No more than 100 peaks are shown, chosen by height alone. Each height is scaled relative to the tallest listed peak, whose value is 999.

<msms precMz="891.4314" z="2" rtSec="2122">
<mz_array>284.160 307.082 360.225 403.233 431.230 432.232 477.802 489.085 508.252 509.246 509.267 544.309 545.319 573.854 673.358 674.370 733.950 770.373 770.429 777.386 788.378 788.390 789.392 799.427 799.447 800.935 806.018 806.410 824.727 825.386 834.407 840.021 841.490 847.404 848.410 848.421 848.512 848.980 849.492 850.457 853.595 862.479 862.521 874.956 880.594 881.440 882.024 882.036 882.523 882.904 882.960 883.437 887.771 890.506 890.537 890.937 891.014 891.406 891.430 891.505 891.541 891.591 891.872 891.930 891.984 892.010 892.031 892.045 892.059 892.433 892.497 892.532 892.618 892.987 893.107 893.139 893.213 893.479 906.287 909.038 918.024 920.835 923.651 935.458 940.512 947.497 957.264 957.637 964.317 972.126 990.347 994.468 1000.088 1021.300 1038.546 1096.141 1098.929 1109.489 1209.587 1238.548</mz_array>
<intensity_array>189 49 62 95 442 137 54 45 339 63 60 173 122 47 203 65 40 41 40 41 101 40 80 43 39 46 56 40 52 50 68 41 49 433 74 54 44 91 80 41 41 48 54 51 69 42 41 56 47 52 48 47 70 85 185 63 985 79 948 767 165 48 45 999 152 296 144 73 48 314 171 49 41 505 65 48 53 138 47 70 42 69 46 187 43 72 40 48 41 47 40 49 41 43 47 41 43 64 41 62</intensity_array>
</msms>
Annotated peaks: 508.252 -> y5, 847.404 -> y8, 994.468 -> y9, 1109.489 -> y10, 1238.548 -> y11, 284.160 -> b3, 431.230 -> b4, 544.309 -> b5, 673.358 -> b6, 788.378 -> b7, 935.458 -> b8, 770.373 -> b7-H2O, 825.386 -> b15-NH3^2, 403.233 -> a4, 882.904 -> precursor-NH3^2, 891.430 -> precursor^2, 432.232 -> b4 isotope, 848.410 -> y8 isotope
Hits:
1) SPVFLEDFPQNPGTHP, 99%
Formula: C82H116N20O25
Share of listed intensity explained: 30%
Backbone bonds with an ion: 7 of 15
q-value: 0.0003
Residues whose order the peaks leave open: S1-V3, P9-N11, P12-P16

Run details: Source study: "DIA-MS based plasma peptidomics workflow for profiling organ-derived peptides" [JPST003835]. The analysed material came from Mus musculus. The peptides under study were measured in the absence of a protease digestion step. Spectrometer: timsTOF HT.